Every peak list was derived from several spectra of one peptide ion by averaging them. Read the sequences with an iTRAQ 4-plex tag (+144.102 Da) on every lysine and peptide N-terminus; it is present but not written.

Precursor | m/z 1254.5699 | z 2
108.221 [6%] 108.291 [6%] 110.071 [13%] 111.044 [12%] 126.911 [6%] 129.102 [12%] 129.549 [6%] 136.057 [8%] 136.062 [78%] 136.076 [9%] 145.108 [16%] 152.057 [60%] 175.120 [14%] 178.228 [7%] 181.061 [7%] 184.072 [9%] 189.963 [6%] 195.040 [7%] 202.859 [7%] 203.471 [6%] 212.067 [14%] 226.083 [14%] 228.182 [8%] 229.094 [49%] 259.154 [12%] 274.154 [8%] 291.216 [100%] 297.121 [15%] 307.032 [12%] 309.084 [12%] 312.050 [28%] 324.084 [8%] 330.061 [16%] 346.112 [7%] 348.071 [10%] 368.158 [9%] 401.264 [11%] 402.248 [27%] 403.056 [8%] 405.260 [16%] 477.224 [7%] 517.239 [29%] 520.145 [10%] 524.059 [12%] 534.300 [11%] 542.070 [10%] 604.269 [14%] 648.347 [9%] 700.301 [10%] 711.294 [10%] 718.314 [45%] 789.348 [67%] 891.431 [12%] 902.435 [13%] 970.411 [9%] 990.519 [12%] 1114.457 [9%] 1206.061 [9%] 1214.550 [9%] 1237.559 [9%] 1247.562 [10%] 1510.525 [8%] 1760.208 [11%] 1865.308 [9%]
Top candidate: ENESNAITNEQQDENNNEK
Chance of being right: 99%
Competing matches: none in contention
Modified residues: only the fixed ones; Calculated monoisotopic mass: 2507.1252 Da
Peak labels:
* 291.216 = y1
* 789.348 = b6
* 718.314 = b5
* 517.239 = b3
* 402.248 = y2-H2O
* 145.108 = tag ion
* 604.269 = b4
* 902.435 = b7
* 891.431 = y6
* 534.300 = y3
* 700.301 = b5-H2O
* 648.347 = y4
* 274.154 = b1

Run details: This one is from Plasmodium falciparum. Ion dissociation was performed by HCD.